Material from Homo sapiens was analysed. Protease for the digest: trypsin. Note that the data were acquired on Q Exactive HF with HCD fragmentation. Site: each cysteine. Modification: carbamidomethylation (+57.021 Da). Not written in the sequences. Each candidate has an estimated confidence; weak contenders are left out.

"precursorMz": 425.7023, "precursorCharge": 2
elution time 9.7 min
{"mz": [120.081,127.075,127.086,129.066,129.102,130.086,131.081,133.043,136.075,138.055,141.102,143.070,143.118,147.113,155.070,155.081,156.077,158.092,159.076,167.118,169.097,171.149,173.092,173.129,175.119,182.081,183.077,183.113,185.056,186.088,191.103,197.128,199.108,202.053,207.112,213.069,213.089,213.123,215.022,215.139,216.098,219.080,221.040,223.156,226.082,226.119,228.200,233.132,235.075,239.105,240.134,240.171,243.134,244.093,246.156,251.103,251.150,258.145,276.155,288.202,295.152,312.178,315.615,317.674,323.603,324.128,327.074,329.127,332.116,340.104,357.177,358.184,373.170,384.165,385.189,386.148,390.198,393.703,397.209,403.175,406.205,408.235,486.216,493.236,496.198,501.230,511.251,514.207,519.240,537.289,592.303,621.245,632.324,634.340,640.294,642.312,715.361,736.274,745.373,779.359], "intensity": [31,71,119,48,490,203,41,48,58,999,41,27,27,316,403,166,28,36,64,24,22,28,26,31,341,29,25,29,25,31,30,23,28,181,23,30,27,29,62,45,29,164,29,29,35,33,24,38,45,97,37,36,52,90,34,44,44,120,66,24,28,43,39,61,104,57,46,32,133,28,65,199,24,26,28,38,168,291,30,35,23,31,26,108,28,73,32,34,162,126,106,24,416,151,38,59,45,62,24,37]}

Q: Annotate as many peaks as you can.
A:
- y1-H2O, 129.10
- y5, 632.32
- y1, 147.11
- precursor-CH4SO(2+), 393.70
- y1-NH3, 130.09
- y3, 390.20
- b2-CH4SO, 155.08
- b2, 219.08
- y4, 519.24
- y2-H2O, 258.15
- y4-H2O, 501.23
- y2, 276.16
- int(LEN), 357.18
- y6-CH4SO, 715.36
- b6-CH4SO, 640.29
- y6, 779.36
- b5-CH4SO, 511.25
- b4-CH4SO, 397.21
- int(LENE), 486.22
- y3-NH3, 373.17

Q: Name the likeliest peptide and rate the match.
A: AM(ox)LENEK
Chance of being right: 0.99
Could also be: none

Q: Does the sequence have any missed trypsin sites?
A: No missed cleavages.

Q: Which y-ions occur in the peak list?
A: y1, y2, y3, y4, y5 and y6.

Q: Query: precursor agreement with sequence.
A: The theoretical value, m/z 425.7024, yields a relative error of -0.2 ppm.

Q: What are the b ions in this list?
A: b2.